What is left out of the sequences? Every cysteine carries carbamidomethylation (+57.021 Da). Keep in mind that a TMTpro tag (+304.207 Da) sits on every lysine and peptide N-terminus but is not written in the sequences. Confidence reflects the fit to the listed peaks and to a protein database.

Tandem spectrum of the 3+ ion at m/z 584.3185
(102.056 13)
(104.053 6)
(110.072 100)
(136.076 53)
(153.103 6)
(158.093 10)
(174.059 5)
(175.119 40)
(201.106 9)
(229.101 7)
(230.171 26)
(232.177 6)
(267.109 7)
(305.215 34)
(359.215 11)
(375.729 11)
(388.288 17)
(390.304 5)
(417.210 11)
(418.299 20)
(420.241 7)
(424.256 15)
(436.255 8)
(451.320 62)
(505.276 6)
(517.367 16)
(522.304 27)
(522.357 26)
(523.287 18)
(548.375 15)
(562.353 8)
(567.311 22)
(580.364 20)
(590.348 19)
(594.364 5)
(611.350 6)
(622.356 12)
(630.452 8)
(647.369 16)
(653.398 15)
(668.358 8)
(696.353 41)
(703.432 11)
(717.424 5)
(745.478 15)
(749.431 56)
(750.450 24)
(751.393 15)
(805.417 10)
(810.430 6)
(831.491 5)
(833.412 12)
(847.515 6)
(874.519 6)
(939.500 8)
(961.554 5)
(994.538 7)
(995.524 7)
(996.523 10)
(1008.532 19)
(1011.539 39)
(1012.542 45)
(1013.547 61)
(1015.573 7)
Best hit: FDEHAPPMAK (almost certain)
Error: -1.9 ppm | Matched intensity: 35% | Bonds covered: 8 of 9 | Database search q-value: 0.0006 | Measured neutral mass: 1749.934 Da | Residues the ladder does not order: F1-D2
Fragment annotation:
102.056,Imm-E
104.053,Imm-M
110.072,Imm-H
305.215,tag ion
375.729,y4++
417.210,b4++
424.256,y5++
451.320,y1
522.357,y2
567.311,b2
653.398,y3
668.358,a3
696.353,b3
750.450,y4
805.417,a4
833.412,b4

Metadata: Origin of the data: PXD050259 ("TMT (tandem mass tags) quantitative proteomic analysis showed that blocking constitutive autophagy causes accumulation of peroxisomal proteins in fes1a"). The sample was taken from Arabidopsis thaliana. The study asks how autophagy contributes to acquired thermotolerance in Arabidopsis lacking the HSP70 co-chaperone FES1a. atg7 and atg7 fes1a seedlings were heat-acclimated, exposed to lethal heat stress and allowed to recover for 24 h, with unstressed seedlings as controls, in three biological replicates. Proteomes were compared by TMT quantitative proteomics. Conditions of this sample: material: seedlings; medium: MS solid medium. Digest: trypsin. The fragmentation method was HCD, and the measurements were made on Q Exactive HF.